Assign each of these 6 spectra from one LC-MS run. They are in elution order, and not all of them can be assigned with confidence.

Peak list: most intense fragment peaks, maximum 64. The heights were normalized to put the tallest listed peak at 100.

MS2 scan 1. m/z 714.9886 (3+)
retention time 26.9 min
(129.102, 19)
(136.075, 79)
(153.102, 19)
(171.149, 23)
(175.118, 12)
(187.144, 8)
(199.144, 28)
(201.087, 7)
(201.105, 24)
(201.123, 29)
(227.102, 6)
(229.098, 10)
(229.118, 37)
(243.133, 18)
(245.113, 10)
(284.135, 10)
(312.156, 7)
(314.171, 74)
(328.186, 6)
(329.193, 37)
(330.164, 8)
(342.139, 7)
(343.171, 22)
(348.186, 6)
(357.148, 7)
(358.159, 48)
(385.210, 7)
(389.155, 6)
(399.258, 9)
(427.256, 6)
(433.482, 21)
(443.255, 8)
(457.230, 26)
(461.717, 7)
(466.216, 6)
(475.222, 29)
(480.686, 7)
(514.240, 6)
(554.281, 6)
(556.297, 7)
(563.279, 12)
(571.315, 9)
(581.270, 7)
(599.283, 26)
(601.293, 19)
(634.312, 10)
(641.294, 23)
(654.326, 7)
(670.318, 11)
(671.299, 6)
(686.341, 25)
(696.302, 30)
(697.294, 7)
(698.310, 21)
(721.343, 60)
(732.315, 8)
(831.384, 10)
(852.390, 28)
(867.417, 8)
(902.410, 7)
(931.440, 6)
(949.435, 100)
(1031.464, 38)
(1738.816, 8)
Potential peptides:
  KDENGTSVAEYPMSASQSNK 99%
Mods: none; Theoretical neutral mass: 2141.9535 Da; Protein match: Proline-rich membrane anchor 1 (PRIMA1, Q86XR5); Order taken from the database: K1-S7, S16-Q17, S18-K20
Peak identities: {"y1-H2O": 129.102, "immonium Y": 136.075, "b2-NH3": 227.102, "y3": 348.186, "y9-H2O 2+": 466.216, "y9 2+": 475.222, "y5": 563.279, "y6": 634.312, "y7": 721.343, "b7": 732.315, "b8": 831.384, "y8": 852.390, "b9": 902.410, "y9-H2O": 931.440, "y9": 949.435, "b10": 1031.464}

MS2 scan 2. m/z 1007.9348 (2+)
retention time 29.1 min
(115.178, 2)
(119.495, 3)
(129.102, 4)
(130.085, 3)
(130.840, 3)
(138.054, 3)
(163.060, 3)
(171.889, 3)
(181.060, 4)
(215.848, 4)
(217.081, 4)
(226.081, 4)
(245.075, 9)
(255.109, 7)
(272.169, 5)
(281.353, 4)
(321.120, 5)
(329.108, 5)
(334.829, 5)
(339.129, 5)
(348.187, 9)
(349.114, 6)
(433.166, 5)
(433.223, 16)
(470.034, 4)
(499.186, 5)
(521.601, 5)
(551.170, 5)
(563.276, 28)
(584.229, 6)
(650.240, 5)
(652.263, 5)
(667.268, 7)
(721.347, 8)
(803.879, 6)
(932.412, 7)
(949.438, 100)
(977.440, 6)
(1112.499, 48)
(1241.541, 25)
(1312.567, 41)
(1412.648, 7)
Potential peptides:
  DENGTSVAEYPMSASQSNK 90%
Mods: none; Theoretical neutral mass: 2013.8586 Da; Protein match: Proline-rich membrane anchor 1 (PRIMA1, Q86XR5); Order taken from the database: D1-E2, N3-V7, P11-M12, S13-A14, S15-Q16, S17-K19
Peak identities: {"y1-H2O": 129.102, "y1-NH3": 130.085, "a2": 217.081, "b2": 245.075, "y3": 348.187, "y5": 563.276, "y7": 721.347, "y9-NH3": 932.412, "y9": 949.438, "y10": 1112.499, "y11": 1241.541, "y12": 1312.567}

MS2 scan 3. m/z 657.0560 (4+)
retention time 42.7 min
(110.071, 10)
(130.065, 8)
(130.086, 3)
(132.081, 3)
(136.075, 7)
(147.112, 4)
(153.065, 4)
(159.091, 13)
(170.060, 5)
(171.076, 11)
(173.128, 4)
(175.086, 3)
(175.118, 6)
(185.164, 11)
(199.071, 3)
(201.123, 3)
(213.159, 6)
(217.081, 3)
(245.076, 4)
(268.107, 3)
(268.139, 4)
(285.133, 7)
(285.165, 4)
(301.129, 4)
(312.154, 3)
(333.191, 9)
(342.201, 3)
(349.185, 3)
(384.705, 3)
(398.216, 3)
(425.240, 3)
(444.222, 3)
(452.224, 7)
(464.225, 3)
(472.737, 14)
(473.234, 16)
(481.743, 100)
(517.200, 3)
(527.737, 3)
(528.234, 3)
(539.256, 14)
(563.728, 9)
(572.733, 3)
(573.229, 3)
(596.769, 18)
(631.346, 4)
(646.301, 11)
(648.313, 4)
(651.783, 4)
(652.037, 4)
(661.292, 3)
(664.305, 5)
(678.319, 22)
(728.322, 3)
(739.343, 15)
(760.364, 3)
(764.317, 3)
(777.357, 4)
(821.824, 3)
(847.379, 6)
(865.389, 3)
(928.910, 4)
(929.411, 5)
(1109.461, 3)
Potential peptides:
  (+42.01)-ESILFHYTDWVDDQRPENYR 99%
Mods: acetylation on the N-terminus; Theoretical neutral mass: 2624.1932 Da; Protein match: Cholinesterase (BCHE, P06276); Order taken from the database: E1-H6, T8-D9, Q14-R15, P16-E17, N18-Y19
Peak identities: {"immonium H": 110.071, "immonium Y": 136.075, "immonium W": 159.091, "internal SI-CO": 173.128, "y1": 175.118, "internal TD-H2O": 199.071, "internal SI": 201.123, "internal TD": 217.081, "internal FH": 285.133, "internal QR": 285.165, "internal HY": 301.129, "internal LFH": 398.216, "y3": 452.224, "y7-H2O 2+": 472.737, "y7-NH3 2+": 473.234, "y7 2+": 481.743, "internal HYTD": 517.200, "y8 2+": 539.256, "y9 2+": 596.769, "y10 2+": 646.301, "y5-NH3": 661.292, "y5": 678.319, "y11 2+": 739.343, "y13 2+": 847.379, "y14 2+": 928.910, "y14 2+ M+1": 929.411}

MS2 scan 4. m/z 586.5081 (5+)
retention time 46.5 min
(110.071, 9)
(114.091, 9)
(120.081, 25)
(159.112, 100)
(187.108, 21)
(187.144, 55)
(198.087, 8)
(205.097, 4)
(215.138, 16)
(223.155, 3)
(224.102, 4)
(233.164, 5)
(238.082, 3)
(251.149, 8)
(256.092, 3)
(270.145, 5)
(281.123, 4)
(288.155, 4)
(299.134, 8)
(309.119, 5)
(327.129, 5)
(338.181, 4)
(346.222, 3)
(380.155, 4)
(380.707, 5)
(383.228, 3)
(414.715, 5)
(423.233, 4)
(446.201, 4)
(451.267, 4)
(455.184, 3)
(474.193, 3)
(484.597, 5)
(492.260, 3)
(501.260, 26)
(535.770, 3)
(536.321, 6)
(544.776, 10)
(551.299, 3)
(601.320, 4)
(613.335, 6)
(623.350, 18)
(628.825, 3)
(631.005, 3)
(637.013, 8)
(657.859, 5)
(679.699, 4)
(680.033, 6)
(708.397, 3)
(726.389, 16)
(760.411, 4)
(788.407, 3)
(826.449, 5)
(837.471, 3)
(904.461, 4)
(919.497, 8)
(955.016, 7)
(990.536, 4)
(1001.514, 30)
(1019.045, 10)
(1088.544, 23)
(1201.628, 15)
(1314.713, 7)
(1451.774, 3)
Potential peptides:
  SVTLFGESAGAASVSLHLLSPGSHSLFTR 99%
Mods: none; Theoretical neutral mass: 2927.5141 Da; Protein match: Cholinesterase (BCHE, P06276); Order taken from the database: S1-V2, L4-A9, S13-V14, S15-L16, G22-S23, F27-R29
Peak identities: {"immonium H": 110.071, "immonium F": 120.081, "a2": 159.112, "b2": 187.108, "internal TL-CO": 187.144, "internal FG": 205.097, "internal TL": 215.138, "internal LH-CO": 223.155, "internal LH": 251.149, "b3-H2O": 270.145, "b3": 288.155, "internal SLH": 338.181, "y6 2+": 380.707, "b4-H2O": 383.228, "y3": 423.233, "internal SLHL": 451.267, "y13 3+": 484.597, "y9-H2O 2+": 492.260, "y9 2+": 501.260, "y10-H2O 2+": 535.770, "y4": 536.321, "y10 2+": 544.776, "y15 3+": 551.299, "y11 2+": 601.320, "y17 3+": 613.335, "y5": 623.350, "y18 3+": 637.013, "y12 2+": 657.859, "y20 3+": 679.699, "y20 3+ M+1": 680.033, "y13 2+": 726.389, "y6": 760.411, "y15 2+": 826.449, "y8": 904.461, "y17 2+": 919.497, "y18 2+": 955.016, "y19 2+": 990.536, "y9": 1001.514, "y20 2+": 1019.045, "y10": 1088.544, "y11": 1201.628, "y12": 1314.713, "y13": 1451.774}

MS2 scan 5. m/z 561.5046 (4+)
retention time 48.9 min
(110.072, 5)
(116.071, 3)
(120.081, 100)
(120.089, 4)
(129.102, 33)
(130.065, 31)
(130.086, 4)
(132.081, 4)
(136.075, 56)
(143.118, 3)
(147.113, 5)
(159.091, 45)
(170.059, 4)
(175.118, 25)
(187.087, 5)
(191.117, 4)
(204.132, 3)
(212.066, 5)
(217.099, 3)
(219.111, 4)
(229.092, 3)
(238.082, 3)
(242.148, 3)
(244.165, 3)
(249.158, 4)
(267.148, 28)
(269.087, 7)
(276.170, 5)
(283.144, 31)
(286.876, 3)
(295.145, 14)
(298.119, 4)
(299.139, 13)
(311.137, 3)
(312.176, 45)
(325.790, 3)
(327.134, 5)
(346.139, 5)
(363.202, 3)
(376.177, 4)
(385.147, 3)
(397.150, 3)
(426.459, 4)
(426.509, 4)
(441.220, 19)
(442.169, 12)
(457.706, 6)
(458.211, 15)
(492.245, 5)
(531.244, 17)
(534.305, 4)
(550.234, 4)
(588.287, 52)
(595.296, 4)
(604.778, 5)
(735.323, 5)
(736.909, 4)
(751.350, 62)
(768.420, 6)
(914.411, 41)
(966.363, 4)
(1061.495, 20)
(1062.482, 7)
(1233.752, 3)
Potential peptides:
  KFSEWGNN(+0.98)AFFYYFEHR 45%
  KFSEWGN(+0.98)NAFFYYFEHR 45%
  KFSEWGNNAFFYYFEHR as its M+1 isotope 5%
Protein match: Cholinesterase (BCHE, P06276)
Peak identities (first sequence): {"immonium H": 110.072, "immonium F": 120.081, "immonium Y": 136.075, "immonium W": 159.091, "y1": 175.118, "internal AF-CO": 191.117, "internal AF": 219.111, "internal FF-CO": 267.148, "b2": 276.170, "internal FY-CO": 283.144, "internal FF": 295.145, "internal YY-CO": 299.139, "internal FY": 311.137, "y2": 312.176, "internal YY": 327.134, "b3": 363.202, "y5 2+": 376.177, "y3": 441.220, "y6 2+": 457.706, "b4": 492.245, "y7 2+": 531.244, "y4": 588.287, "y8 2+": 604.778, "y5": 751.350, "y6": 914.411}

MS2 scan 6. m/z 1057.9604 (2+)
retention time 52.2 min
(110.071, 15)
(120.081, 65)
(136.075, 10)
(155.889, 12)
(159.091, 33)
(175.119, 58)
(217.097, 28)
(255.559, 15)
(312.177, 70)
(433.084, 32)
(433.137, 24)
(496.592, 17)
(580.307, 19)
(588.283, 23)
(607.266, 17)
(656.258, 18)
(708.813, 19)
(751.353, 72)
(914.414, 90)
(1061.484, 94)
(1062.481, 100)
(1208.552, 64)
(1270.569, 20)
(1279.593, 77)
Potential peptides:
  FSEWGNNAFFYYFEHR as its M+1 isotope 90%
Mods: none; Theoretical neutral mass: 2112.9119 Da; Protein match: Cholinesterase (BCHE, P06276); Order taken from the database: F1-N7, F13-E14
Peak identities: {"immonium H": 110.071, "immonium F": 120.081, "immonium Y": 136.075, "immonium W": 159.091, "y1": 175.119, "b2-H2O": 217.097, "y2": 312.177, "y4": 588.283, "y5": 751.353, "y6": 914.414, "y7": 1061.484, "y7 M+1": 1062.481, "y8": 1208.552, "y9": 1279.593}

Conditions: Taxonomy: Homo sapiens. Digestion of the proteins employed trypsin. MS2 fragmentation method: HCD.